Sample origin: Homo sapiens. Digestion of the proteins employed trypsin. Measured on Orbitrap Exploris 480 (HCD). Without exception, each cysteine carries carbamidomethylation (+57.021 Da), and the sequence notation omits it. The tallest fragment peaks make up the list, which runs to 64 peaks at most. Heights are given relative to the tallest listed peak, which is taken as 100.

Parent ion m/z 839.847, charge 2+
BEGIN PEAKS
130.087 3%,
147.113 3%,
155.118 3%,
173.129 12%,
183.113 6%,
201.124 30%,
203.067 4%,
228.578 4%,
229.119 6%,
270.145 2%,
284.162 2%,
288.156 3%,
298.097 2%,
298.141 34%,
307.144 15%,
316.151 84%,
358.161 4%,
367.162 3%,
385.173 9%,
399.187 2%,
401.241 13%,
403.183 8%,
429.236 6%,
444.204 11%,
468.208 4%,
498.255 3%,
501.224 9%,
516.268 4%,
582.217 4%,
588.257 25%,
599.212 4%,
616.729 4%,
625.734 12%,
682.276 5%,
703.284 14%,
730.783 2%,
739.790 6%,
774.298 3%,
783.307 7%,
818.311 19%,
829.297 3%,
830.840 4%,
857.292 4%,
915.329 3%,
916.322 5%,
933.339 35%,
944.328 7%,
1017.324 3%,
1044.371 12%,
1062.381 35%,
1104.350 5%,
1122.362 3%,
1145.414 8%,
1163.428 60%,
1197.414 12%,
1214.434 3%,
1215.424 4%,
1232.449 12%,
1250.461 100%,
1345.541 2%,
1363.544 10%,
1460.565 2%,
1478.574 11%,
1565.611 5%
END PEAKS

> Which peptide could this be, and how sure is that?
LSDLSTEDDDSGHCK
Confidence: almost certain

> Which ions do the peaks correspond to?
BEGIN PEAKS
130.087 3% y1-NH3,
147.113 3% y1,
155.118 3% ?,
173.129 12% a2,
183.113 6% b2-H2O,
201.124 30% b2,
203.067 4% internal-SD,
228.578 4% ?,
229.119 6% internal-DL,
270.145 2% ?,
284.162 2% ?,
288.156 3% a3,
298.097 2% internal-HC,
298.141 34% b3-H2O,
307.144 15% y2,
316.151 84% b3,
358.161 4% ?,
367.162 3% ?,
385.173 9% ?,
399.187 2% ?,
401.241 13% a4,
403.183 8% internal-SDLS,
429.236 6% b4,
444.204 11% y3,
468.208 4% ?,
498.255 3% b5-H2O,
501.224 9% y4,
516.268 4% b5,
582.217 4% y10++,
588.257 25% y5,
599.212 4% ?,
616.729 4% y11-H2O++,
625.734 12% y11++,
682.276 5% y12++,
703.284 14% y6,
730.783 2% y13-H2O++,
739.790 6% y13++,
774.298 3% y14-H2O++,
783.307 7% y14++,
818.311 19% y7,
829.297 3% ?,
830.840 4% prec-H2O++,
857.292 4% ?,
915.329 3% y8-H2O,
916.322 5% ?,
933.339 35% y8,
944.328 7% ?,
1017.324 3% ?,
1044.371 12% y9-H2O,
1062.381 35% y9,
1104.350 5% ?,
1122.362 3% ?,
1145.414 8% y10-H2O,
1163.428 60% y10,
1197.414 12% ?,
1214.434 3% ?,
1215.424 4% ?,
1232.449 12% y11-H2O,
1250.461 100% y11,
1345.541 2% y12-H2O,
1363.544 10% y12,
1460.565 2% y13-H2O,
1478.574 11% y13,
1565.611 5% y14
END PEAKS

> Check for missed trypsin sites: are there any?
The peptide contains none.

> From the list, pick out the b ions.
b2, b3, b4 and b5.